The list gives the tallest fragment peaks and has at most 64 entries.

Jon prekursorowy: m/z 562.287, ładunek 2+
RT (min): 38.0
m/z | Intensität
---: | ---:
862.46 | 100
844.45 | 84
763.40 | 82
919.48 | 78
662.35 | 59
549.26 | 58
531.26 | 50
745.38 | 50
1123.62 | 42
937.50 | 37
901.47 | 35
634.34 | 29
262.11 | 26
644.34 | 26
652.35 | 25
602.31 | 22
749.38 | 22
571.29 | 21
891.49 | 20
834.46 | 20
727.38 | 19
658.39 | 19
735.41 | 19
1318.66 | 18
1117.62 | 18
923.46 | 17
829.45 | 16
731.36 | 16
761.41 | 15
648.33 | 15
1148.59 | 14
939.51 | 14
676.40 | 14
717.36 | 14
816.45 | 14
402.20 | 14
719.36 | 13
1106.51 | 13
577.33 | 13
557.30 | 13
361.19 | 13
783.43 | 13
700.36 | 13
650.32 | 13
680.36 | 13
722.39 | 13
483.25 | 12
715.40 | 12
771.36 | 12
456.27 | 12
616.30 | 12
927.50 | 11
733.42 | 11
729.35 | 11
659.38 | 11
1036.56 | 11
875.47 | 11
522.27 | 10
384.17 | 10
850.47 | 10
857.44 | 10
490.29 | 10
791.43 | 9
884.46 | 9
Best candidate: GESKFITVGW
Confidence in the match: confident
Close rivals: nothing close
Mods: none
Intensity explained: 58%
Bond coverage: 8 of 9
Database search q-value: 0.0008
Protein's organism: Homo sapiens
Measured neutral mass: 1122.559 Da
Order not shown by the fragments: G1-E2
Ion assignments:
262.11: y2
361.19: y3
402.20: b4
490.29: internal KFIT
531.26: b5-H2O
549.26: b5
557.30: y5-H2O
634.34: a6
644.34: b6-H2O
662.35: b6
722.39: y6
735.41: a7
745.38: b7-H2O
763.40: b7
834.46: a8
844.45: b8-H2O
850.47: y7
862.46: b8
891.49: a9
901.47: b9-H2O
919.48: b9
937.50: y8

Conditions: Species of origin: Homo sapiens. The workflow contained no protease digestion step. Run on Bruker Daltonics timsTOF series.